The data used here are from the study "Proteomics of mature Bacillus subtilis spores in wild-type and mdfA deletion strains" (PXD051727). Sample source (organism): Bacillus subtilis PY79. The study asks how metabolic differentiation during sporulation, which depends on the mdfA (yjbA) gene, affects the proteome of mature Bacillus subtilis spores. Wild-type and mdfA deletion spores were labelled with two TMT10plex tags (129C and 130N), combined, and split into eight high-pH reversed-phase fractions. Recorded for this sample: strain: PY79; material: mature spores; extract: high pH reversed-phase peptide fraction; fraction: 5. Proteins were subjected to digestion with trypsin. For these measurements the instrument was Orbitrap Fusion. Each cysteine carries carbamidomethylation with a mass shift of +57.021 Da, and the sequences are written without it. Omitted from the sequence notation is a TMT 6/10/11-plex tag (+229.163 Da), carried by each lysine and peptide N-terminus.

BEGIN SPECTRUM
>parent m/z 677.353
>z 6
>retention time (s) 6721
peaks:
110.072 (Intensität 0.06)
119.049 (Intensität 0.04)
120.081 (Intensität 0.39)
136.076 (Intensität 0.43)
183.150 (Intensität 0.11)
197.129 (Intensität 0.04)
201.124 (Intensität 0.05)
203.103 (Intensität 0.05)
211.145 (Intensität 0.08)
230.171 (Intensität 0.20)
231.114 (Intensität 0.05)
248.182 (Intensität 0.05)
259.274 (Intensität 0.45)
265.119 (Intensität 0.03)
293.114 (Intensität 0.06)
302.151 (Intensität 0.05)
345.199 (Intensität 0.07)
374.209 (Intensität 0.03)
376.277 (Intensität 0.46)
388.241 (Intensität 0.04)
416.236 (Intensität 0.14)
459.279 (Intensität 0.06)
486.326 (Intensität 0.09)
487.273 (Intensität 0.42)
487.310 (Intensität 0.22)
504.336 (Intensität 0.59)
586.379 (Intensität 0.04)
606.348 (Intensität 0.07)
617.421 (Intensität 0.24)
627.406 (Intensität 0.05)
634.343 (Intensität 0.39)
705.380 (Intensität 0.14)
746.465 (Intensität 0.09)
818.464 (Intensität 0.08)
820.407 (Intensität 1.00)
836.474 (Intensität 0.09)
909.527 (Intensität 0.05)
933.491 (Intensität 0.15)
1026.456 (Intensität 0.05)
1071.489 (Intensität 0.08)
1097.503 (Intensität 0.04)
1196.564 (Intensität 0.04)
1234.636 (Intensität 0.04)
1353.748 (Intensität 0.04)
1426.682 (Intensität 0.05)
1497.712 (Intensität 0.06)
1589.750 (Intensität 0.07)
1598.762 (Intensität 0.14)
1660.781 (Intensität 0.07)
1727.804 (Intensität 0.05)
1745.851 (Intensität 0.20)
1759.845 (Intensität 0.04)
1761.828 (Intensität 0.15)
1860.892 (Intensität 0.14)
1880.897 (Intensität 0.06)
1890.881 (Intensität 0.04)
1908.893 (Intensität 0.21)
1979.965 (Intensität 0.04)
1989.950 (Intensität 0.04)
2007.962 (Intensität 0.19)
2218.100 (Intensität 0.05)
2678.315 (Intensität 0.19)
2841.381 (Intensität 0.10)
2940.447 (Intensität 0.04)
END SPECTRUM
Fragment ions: y_1 +K = 376.277, y_2 +Q = 504.336, y_3 +I = 617.421, y_4 +E = 746.465, y_5 +Y = 909.527, b_1 +D = 345.199, b_2 +A = 416.236, b_3 +A = 487.273, b_4 +F = 634.343, b_5 +A = 705.380, b_6 +D = 820.407, b_7 +I = 933.491, b_22 = 2678.315, b_23 +Y = 2841.381, b_24 +V = 2940.447, y_2-18 = 486.326, y_2-17 = 487.310, b_10-18 = 1234.636, a_2 = 388.241, a_3 = 459.279, a_4 = 606.348, int. PL-28 = 183.150, int. VP = 197.129, int. PL = 211.145, int. YE-28 = 265.119, int. YE = 293.114, int. PLY = 374.209, H immonium = 110.072, F immonium = 120.081, Y immonium = 136.076, intact tag = 230.171
Interpretation: DAAFADIFTAVQQHAVEAERYDYVPLYEIQK (prob. 0.99)
PTMs: only the fixed ones | Backbone bonds with an ion: 15 of 30 | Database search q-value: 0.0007 | From protein: Surfactin synthase subunit 2 (srfAB, Q04747) | Residues: 308-338 | Protein's organism: Bacillus subtilis | Measured neutral mass: 4058.074 Da